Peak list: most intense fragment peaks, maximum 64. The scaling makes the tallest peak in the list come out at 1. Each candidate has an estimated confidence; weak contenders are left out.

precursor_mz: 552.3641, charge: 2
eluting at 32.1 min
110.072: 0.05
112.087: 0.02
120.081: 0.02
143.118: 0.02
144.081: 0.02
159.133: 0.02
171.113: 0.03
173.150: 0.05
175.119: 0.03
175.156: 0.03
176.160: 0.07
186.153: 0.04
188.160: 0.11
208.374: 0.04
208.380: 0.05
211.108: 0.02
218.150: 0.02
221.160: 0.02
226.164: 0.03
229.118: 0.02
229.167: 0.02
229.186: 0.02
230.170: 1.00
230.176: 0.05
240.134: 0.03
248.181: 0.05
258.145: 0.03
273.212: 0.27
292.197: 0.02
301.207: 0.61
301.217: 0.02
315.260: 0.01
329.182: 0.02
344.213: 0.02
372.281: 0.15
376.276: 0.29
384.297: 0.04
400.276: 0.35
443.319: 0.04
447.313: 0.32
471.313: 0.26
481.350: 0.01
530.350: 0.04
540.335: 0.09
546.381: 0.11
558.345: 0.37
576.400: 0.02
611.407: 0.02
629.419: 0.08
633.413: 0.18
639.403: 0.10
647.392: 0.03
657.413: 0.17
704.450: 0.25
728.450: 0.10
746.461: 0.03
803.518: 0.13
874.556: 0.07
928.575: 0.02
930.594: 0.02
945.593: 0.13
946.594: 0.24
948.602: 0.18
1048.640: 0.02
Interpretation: [TMT6plex]-AVASVAK[TMT6plex], 99%
PTMs: a TMT 6/10/11-plex tag on the N-terminus and a TMT 6/10/11-plex tag on K7 | Molecular formula: C44[13C]8H92N10[15N]2O13 | Calculated monoisotopic mass: 1102.7116 Da | Error: +1.9 ppm | Protein: Succinate--CoA ligase [GDP-forming] subunit beta, mitochondrial (SUCLG2, Q96I99) | Residues: 425-431 | Residues whose order the peaks leave open: none
Ions assigned: 230.170 -> whole tag | 301.207 -> b1 | 558.345 -> b4 | 400.276 -> b2 | 447.313 -> y2 | 376.276 -> y1 | 273.212 -> a1 | 471.313 -> b3 | 704.450 -> y5 | 633.413 -> y4 | 657.413 -> b5 | 372.281 -> a2 | 803.518 -> y6 | 546.381 -> y3 | 639.403 -> b5-H2O | 728.450 -> b6 | 540.335 -> b4-H2O | 629.419 -> a5 | 530.350 -> a4 | 443.319 -> a3 | 171.113 -> internal-VA | 258.145 -> internal-VAS | 240.134 -> internal-VAS-H2O | 143.118 -> internal-VA-CO | 329.182 -> internal-ASVA | 344.213 -> y5-NH3 2+

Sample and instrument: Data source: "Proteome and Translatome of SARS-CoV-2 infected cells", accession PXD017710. Biological source: Homo sapiens. enzyme=trypsin. Which instrument and fragmentation? Q Exactive HF and HCD.